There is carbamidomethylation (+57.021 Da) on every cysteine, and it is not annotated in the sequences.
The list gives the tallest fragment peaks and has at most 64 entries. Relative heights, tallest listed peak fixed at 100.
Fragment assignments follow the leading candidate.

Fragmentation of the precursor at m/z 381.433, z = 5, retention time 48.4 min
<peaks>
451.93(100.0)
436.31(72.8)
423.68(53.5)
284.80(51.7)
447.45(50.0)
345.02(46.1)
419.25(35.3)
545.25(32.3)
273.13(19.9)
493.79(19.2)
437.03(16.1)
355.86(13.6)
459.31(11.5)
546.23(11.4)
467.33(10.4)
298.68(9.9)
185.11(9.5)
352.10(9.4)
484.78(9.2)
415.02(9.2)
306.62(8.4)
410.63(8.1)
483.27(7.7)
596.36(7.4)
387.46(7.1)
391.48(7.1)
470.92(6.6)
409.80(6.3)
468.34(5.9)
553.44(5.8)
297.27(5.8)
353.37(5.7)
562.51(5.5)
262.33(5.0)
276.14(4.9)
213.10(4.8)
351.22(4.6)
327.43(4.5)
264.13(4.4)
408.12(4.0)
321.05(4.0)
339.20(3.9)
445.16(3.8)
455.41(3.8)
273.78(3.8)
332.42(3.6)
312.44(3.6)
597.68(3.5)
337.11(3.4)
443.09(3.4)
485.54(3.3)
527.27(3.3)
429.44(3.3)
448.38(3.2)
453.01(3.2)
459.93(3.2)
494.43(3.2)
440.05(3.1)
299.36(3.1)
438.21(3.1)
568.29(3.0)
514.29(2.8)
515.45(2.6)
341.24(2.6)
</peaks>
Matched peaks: 436.31 = y8^2 | 493.79 = y9^2 +D | 213.10 = b2 +VL | 568.29 = b5 +KRA | 284.80 = b5^2 | 459.31 = b8^2 +LVH | 345.02 = b9^3 +D | 545.25 = b10^2 +G | 484.78 = y9-H2O^2 | 185.11 = a2
Candidate: VLKRALVHDGLARGIRE, probability 99%
Modified residues: none; Intensity explained: 33%; Cleavages seen: 5 of 16; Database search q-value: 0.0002; Measured neutral mass: 1902.129 Da

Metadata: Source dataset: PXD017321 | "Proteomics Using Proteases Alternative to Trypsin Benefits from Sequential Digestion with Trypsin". The sample analysed here came from Schizosaccharomyces pombe OY26. Experimental condition: strain: oy26; material: whole cell lysate; extract: in-gel digest with GluC. Peptides were produced with Glu-C as the protease. The peptide ions were fragmented by CID; the mass spectrometer was LTQ Orbitrap Elite. Fragment tolerance: 0.5 m/z.